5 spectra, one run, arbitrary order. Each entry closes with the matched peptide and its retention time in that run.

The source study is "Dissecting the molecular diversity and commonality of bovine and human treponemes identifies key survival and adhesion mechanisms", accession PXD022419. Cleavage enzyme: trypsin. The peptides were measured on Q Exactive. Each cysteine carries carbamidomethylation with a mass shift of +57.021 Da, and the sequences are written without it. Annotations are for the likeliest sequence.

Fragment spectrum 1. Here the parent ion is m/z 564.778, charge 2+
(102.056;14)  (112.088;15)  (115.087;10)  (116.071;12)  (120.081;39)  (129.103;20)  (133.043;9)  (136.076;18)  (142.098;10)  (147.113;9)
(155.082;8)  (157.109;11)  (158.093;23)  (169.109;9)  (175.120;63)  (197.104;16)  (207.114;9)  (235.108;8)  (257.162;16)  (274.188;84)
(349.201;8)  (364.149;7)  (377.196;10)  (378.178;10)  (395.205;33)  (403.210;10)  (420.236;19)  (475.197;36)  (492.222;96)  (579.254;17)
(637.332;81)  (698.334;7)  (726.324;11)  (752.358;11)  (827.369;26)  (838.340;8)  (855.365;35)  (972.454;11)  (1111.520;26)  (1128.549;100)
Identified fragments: 175.12 y1, 274.19 y2, 637.33 y5, 752.36 y6, 972.45 y8, 377.20 b3, 492.22 b4, 579.25 b5, 726.32 b6, 855.37 b7, 157.11 y1-H2O, 158.09 y1-NH3, 257.16 y2-NH3, 197.10 b2-NH3, 475.20 b4-NH3, 838.34 b7-NH3, 349.20 a3, 827.37 a7, 1128.55 prec, 207.11 internal SF-CO, 235.11 internal SF, 364.15 internal SFE, 102.06 Imm-E, 112.09 Imm-R-NH3, 120.08 Imm-F, 136.08 Imm-Y
Call: RGYN[Deamidated]SFEVR [very strong, 99%]
RT (min): 30.8

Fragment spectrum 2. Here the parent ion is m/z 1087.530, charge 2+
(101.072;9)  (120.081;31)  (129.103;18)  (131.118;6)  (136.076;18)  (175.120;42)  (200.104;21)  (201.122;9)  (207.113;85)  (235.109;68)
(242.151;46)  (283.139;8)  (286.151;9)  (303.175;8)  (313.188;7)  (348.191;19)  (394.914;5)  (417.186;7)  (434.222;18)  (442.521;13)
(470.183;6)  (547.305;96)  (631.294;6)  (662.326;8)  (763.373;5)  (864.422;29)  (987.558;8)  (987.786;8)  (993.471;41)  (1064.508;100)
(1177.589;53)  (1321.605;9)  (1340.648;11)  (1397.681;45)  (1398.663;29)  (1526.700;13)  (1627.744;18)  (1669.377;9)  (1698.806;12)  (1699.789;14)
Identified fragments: 175.12 y1, 303.18 y2, 434.22 y3, 547.31 y4, 662.33 y5, 763.37 y6, 864.42 y7, 993.47 y8, 1064.51 y9, 1177.59 y10, 1340.65 y11, 1397.68 y12, 1526.70 y13, 1698.81 y15, 235.11 b2, 348.19 b3, 1627.74 b15, 286.15 y2-NH3, 417.19 y3-NH3, 207.11 a2, 200.10 internal QA, 242.15 internal IQ, 313.19 internal IQA, 101.07 Imm-Q, 120.08 Imm-F, 136.08 Imm-Y
Call: SFIQATEGYLAETTDIMQR [very strong, 99%]
RT (min): 91.7

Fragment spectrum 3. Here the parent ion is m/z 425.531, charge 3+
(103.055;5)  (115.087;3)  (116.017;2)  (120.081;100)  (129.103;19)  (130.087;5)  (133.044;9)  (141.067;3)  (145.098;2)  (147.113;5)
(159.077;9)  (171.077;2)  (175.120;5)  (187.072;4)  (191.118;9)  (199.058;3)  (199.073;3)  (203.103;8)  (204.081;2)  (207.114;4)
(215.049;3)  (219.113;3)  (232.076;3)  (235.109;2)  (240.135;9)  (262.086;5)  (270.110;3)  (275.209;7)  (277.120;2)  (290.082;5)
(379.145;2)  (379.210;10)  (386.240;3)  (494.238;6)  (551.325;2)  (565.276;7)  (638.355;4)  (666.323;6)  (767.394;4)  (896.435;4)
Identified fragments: 147.11 y1, 275.21 y2, 551.33 y4, 638.36 y5, 767.39 y6, 896.44 y7, 219.11 b2, 379.15 b3, 129.10 y1-H2O, 130.09 y1-NH3, 386.24 y3-H2O, 191.12 a2, 204.08 internal AC-CO, 207.11 internal SF-CO, 232.08 internal AC, 235.11 internal SF, 262.09 internal CE-CO, 277.12 internal FE, 290.08 internal CE, 120.08 Imm-F, 133.04 Imm-C(cam)
Call: FACEESFEKK [very strong, 99%]
RT (min): 27.1

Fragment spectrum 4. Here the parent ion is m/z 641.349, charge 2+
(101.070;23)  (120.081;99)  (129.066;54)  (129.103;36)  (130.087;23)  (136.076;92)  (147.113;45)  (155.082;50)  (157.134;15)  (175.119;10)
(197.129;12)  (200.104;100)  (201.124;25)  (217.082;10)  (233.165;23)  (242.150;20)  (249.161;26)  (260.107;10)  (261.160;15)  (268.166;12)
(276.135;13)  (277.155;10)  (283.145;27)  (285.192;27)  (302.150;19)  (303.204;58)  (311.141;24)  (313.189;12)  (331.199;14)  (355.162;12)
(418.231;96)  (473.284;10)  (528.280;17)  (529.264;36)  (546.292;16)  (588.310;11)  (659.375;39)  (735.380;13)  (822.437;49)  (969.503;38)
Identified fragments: 147.11 y1, 303.20 y3, 418.23 y4, 546.29 y5, 659.38 y6, 822.44 y7, 969.50 y8, 129.07 b2, 200.10 b3, 313.19 b4, 129.10 y1-H2O, 130.09 y1-NH3, 285.19 y3-H2O, 529.26 y5-NH3, 101.07 a2, 233.17 internal LF-CO, 242.15 internal LQ, 249.16 internal YL-CO, 261.16 internal LF, 277.16 internal YL, 283.15 internal FY-CO, 311.14 internal FY, 120.08 Imm-F, 136.08 Imm-Y
Call: AGALFYLQN[Deamidated]GVK [very strong, 99%]
RT (min): 57.4

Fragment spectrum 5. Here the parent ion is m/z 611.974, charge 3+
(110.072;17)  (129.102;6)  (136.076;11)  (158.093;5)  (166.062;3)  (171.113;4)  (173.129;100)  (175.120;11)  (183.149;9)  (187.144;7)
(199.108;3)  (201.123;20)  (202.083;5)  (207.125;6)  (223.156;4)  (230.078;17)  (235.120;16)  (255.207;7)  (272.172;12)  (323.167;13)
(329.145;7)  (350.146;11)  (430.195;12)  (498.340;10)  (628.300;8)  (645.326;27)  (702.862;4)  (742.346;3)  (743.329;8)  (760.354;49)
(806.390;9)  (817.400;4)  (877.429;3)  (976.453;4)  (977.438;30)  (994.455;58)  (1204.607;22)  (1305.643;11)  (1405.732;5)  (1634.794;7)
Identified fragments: 175.12 y1, 272.17 y2, 645.33 y5, 323.17 y5++, 760.35 y6, 994.46 y8, 1204.61 y10, 1305.64 y11, 702.86 y12++, 817.40 y14++, 201.12 b2, 430.20 b4, 158.09 y1-NH3, 628.30 y5-NH3, 743.33 y6-NH3, 977.44 y8-NH3, 173.13 a2, 171.11 internal TP-CO, 199.11 internal TP, 202.08 internal ND-CO, 207.13 internal PH-CO, 230.08 internal ND, 235.12 internal PH, 329.15 internal NDV, 350.15 internal PHN[Deamidated], 110.07 Imm-H
Call: SINDVTPIPHN[Deamidated]GCRPR [very strong, 99%]
RT (min): 32.5